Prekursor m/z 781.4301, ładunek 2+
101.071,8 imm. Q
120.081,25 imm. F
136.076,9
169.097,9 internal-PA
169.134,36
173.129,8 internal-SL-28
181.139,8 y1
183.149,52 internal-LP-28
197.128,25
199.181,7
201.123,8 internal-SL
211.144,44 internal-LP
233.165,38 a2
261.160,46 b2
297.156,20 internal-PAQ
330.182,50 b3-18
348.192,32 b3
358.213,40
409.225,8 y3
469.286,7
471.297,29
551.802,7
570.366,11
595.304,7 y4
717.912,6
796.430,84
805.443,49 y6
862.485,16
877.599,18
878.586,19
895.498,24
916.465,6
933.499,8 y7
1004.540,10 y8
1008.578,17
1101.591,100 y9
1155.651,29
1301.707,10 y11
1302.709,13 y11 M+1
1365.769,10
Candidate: LFSLPAQPLWNNR[+6.0201]
Estimated confidence: 0.99
PTMs: a heavy SILAC label on R13
Theoretical neutral mass: 1560.8508 Da
Explained intensity: 58%
Cleavages seen: 9 of 12
Source protein: Double-strand-break repair protein rad21 homolog (RAD21, O60216)
Precursor neutral mass: 1560.846 Da

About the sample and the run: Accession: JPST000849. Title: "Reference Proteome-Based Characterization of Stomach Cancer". The sample originates from Homo sapiens. Recorded for this sample: strain: SNU-1; material: cells; health: stomach cancer; fraction: fraction 7. The enzyme used for digestion was trypsin. Instrument: Q Exactive; fragmentation: HCD.